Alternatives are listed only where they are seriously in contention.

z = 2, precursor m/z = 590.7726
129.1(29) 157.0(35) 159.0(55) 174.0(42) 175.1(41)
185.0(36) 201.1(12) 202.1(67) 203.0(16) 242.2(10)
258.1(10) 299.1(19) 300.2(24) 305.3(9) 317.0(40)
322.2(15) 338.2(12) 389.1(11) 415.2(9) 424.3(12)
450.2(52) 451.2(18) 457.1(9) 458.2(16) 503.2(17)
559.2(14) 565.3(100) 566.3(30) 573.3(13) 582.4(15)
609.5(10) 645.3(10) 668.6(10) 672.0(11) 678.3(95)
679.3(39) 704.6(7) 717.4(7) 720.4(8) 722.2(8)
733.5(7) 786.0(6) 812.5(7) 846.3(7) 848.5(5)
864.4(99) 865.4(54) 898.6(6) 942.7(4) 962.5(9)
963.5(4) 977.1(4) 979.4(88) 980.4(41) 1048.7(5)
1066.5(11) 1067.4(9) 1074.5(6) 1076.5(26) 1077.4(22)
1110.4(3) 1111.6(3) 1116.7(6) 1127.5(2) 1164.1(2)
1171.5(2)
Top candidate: NSDWIDQFR - 0.99
Elemental formula: C52H73N15O17; Monoisotopic mass: 1179.5309 Da; Matched intensity: 65%; Backbone bonds with an ion: 7 of 8; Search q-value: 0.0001; Protein match: C-Jun-amino-terminal kinase-interacting protein 1 (Mapk8ip1, Q9WVI9); Residues: 556-564; Protein's organism: Mus musculus; Residues the ladder does not order: F8-R9
Fragment matches: 159.0: W immonium, 174.0: a2, 185.0: b2-NH3, 202.1: b2, 299.1: b3-H2O, 317.0: b3, 322.2: y2, 450.2: y3, 451.2: y3 iso1, 503.2: b4, 565.3: y4, 566.3: y4 iso1, 678.3: y5, 679.3: y5 iso1, 846.3: y6-H2O, 864.4: y6, 865.4: y6 iso1, 979.4: y7, 980.4: y7 iso1, 1066.5: y8, 1067.4: y8 iso1

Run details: Source species: Mus musculus. Recorded for this sample: strain: Swiss; material: brain synaptic membrane fraction; time: postnatal day 15. Proteins were subjected to digestion with trypsin. Acquisition details: instrument Orbitrap Fusion, fragmentation HCD. Fragment masses are of low resolution, good to about 0.5 m/z.